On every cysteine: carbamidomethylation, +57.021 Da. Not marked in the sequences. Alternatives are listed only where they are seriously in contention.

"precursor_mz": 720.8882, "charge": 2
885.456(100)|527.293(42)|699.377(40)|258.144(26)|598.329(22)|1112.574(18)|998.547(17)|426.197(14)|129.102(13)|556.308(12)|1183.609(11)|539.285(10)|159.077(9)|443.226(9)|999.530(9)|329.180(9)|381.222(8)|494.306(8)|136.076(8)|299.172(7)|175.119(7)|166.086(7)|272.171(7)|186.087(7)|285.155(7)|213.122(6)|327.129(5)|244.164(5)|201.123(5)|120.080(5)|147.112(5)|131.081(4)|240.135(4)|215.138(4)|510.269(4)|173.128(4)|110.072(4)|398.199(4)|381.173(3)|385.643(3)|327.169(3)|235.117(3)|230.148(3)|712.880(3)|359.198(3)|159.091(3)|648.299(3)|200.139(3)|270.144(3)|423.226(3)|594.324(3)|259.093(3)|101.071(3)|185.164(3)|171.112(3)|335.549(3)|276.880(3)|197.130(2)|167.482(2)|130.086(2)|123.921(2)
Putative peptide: SAVANIWTAPASPR, fairly confident
Modified residues: none; Molecular formula: C64H101N19O19; Error: +6.8 ppm; Matched intensity: 73%; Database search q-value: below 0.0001; Source protein: Cell wall endopeptidase (BATR1942_04180, A0ABN3Z7I6); Residues: 7-20; Neutral mass: 1439.762 Da; Order not shown by the fragments: S1-A2, P10-A11
Peak annotations: 175.119 -> y1 +R, 272.171 -> y2 +P, 359.198 -> y3 +S, 527.293 -> y5 +PA, 598.329 -> y6 +A, 699.377 -> y7 +T, 885.456 -> y8 +W, 998.547 -> y9 +I, 1112.574 -> y10 +N, 1183.609 -> y11 +A, 159.077 -> b2 +SA, 258.144 -> b3 +V, 329.180 -> b4 +A, 443.226 -> b5 +N, 556.308 -> b6 +I, 510.269 -> y5-NH3, 240.135 -> b3-H2O, 426.197 -> b5-NH3, 539.285 -> b6-NH3, 131.081 -> a2, 230.148 -> a3, 171.112 -> internal-AV, 186.087 -> internal-AN, 270.144 -> internal-TAP, 285.155 -> internal-VAN, 299.172 -> internal-ANI, 327.169 -> internal-APAS, 159.091 -> immonium W

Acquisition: The sample originates from Bacillus atrophaeus ATCC 9372. Conditions of this sample: strain: ATCC 9372; material: spores; extract: SDS-PAGE single band, trypsin digest. Enzyme used for proteolysis: trypsin. Data acquired on Q Exactive HF.